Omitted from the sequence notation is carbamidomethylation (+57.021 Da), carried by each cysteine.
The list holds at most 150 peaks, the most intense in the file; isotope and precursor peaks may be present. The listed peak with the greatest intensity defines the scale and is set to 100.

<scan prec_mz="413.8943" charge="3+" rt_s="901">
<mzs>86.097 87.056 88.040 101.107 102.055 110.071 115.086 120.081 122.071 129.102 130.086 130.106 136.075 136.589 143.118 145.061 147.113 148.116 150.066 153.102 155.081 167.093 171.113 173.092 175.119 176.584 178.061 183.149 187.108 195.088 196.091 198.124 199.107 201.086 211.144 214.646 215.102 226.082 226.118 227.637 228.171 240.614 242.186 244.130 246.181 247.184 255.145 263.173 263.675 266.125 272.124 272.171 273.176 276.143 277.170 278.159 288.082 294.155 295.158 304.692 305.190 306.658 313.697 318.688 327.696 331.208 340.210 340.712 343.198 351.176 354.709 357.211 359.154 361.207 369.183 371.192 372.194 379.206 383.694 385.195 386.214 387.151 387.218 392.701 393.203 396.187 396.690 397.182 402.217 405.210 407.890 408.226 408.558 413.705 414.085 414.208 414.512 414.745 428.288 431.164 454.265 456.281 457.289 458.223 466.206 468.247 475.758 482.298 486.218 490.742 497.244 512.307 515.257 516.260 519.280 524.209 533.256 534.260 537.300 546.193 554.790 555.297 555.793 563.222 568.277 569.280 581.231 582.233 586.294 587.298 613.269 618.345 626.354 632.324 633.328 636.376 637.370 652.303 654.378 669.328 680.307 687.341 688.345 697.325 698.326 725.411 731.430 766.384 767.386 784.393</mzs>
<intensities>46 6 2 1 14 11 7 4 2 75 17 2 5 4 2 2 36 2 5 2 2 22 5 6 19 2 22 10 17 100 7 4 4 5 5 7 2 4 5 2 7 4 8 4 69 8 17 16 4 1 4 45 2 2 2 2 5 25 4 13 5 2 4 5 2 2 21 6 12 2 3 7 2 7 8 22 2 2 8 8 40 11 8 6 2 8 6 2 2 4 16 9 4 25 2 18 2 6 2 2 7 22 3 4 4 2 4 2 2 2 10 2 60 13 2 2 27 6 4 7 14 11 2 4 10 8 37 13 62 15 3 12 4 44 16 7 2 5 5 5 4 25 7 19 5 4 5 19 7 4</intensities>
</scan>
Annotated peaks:
  175.119 y1
  272.171 y2
  136.589 y2 2+
  386.214 y3
  515.257 y4
  586.294 y5
  687.341 y6
  784.393 y7
  392.701 y7 2+
  295.158 y8 3+
  242.186 b2
  357.211 b3
  456.281 b4
  277.170 b5 2+
  654.378 b6
  327.696 b6 2+
  725.411 b7
  255.145 y2-NH3
  369.183 y3-NH3
  497.244 y4-H2O
  568.277 y5-H2O
  669.328 y6-H2O
  766.384 y7-H2O
  383.694 y7-H2O 2+
  490.742 y9-H2O 2+
  554.790 y10-H2O 2+
  636.376 b6-H2O
  318.688 b6-H2O 2+
  428.288 a4
  407.890 precursor-H2O 3+
  343.198 int. KDV
  86.097 Imm-L/I
  87.056 Imm-N
  88.040 Imm-D
  101.107 Imm-K
  102.055 Imm-E
  273.176 y2 iso1
  387.218 y3 iso1
  393.203 y7 2+ iso1
  408.226 precursor-H2O 3+ iso1
  408.558 precursor-H2O 3+ iso2
  457.289 b4 iso1
  516.260 y4 iso1
  587.298 y5 iso1
  688.345 y6 iso1
  767.386 y7-H2O iso1
Peptide candidates:
1) LKDVPTAENPR | very high, 99%
PTMs: none
Elemental formula: C53H90N16O18
Matched intensity: 37%
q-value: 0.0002
Measured neutral mass: 1238.661 Da
Order not fixed by the main ion series: L1-K2

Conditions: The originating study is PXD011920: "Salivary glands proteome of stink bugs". Experimental condition: material: salivary glands (mature females); extract: soluble protein, trypsin digest. Cleavage enzyme: trypsin. Acquisition was done on Q Exactive Plus.